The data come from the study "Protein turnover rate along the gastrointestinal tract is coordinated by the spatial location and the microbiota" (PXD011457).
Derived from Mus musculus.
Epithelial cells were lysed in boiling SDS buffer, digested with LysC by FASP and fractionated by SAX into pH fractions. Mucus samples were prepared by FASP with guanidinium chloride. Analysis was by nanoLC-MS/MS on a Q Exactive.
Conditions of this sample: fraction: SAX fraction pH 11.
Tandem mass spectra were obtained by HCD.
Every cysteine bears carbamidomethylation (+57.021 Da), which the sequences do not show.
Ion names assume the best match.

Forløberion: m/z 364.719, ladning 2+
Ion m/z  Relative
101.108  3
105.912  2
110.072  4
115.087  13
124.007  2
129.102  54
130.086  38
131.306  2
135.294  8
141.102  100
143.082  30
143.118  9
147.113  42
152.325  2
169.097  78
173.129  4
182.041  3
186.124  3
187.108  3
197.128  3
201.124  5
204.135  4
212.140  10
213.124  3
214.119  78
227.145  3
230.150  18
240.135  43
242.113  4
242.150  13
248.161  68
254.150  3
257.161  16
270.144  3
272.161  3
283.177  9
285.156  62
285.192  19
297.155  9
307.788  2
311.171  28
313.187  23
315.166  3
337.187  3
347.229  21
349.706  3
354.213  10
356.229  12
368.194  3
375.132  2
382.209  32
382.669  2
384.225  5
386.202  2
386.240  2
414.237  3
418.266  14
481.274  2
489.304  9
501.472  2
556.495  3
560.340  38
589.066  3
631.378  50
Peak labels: 147.113 = y1, 248.161 = y2, 347.229 = y3, 418.266 = y4, 489.304 = y5, 560.340 = y6, 631.378 = y7, 169.097 = b2, 240.135 = b3, 311.171 = b4, 382.209 = b5, 481.274 = b6, 129.102 = y1-H2O, 130.086 = y1-NH3, 230.150 = y2-H2O, 201.124 = y4-NH3(2+), 272.161 = y6-NH3(2+), 141.102 = a2, 212.140 = a3, 283.177 = a4, 354.213 = a5, 115.087 = int(AA-CO), 143.082 = int(AA), 214.119 = int(AAA), 242.150 = int(AAV), 285.156 = int(AAAA), 313.187 = int(AAAV), 101.108 = imm K
Matches:
1. PAAAAVTK: 0.99
Modified residues: none; Chemical formula: C32H57N9O10; Share of listed intensity explained: 85%; Protein match: Histone H1.2 (H1-2, P15864); Species: Mus musculus; Observed mass: 727.423 Da